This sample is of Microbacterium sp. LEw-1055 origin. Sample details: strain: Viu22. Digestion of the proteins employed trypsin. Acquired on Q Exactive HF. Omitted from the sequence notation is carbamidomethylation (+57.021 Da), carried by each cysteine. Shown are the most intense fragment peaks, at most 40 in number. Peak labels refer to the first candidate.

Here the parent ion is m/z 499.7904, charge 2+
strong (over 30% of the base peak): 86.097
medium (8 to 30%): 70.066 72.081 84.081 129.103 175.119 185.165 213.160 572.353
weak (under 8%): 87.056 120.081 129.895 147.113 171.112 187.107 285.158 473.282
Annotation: 72.08 = immonium V | 86.10 = immonium L/I | 87.06 = immonium N | 171.11 = b2 | 175.12 = y1 | 285.16 = b3 | 473.28 = y4 | 572.35 = y5
Peptide call: LGNAAVGQLR
Confidence: 0.99
Competing matches: none found
Modifications: none; Bond coverage: 5 of 9; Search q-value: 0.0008; Precursor neutral mass: 997.566 Da; Order not shown by the fragments: L1-G2, G7-L9